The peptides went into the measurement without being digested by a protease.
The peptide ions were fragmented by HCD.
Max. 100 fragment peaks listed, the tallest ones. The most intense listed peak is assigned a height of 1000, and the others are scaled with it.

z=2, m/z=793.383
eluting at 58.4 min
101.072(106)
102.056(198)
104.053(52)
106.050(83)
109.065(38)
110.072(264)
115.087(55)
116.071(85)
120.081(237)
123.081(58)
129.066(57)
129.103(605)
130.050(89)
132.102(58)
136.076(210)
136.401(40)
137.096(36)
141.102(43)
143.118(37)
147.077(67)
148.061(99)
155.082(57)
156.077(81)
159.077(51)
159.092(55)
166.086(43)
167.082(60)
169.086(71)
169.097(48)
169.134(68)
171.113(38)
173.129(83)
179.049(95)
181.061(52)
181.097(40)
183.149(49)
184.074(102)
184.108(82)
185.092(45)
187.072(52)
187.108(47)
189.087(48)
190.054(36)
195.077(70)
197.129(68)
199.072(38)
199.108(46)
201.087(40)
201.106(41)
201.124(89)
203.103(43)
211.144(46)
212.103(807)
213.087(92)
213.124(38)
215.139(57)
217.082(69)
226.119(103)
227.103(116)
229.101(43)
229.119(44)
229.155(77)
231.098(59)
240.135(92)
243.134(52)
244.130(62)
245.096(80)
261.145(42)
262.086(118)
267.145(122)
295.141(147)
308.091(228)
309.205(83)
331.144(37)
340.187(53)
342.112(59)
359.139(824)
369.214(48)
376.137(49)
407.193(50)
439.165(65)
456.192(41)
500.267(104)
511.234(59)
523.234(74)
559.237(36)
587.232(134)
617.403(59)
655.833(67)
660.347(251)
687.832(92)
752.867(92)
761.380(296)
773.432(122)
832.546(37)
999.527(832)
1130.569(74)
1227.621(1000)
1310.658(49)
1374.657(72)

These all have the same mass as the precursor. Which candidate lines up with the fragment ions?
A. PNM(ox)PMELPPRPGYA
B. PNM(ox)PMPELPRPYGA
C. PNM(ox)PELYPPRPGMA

B, namely PNM(ox)PMPELPRPYGA. Matches among the b and y ions: 12 for A, 14 for B and 7 for C.

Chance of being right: 98%
Assignments: y2 (147.077), y4 (407.193), y6 (660.347), y7 (773.432), y9 (999.527), y9²⁺ (500.267), y10 (1130.569), y11 (1227.621), y12 (1374.657), y12²⁺ (687.832), b2 (212.103), b3 (359.139), b4 (456.192), b5 (587.232), y2-H2O (129.066), y12-CH4SO (1310.658), y12-CH4SO²⁺ (655.833), b2-NH3 (195.077), b3-CH4SO (295.141), b3-NH3 (342.112), b4-NH3 (439.165), b5-CH4SO (523.234), a2 (184.108), a3 (331.144), a5 (559.237), prec-CH4SO²⁺ (761.380), internal LP-CO (183.149), internal PE-CO (199.108), internal PM-CO (201.106), internal LP (211.144), internal EL-CO (215.139), internal PE (227.103), internal PM (229.101), internal EL (243.134), internal M(ox)P (245.096), internal NM(ox) (262.086), internal PEL (340.187), internal M(ox)PM (376.137), imm. E (102.056), imm. M (104.053), imm. Y (136.076)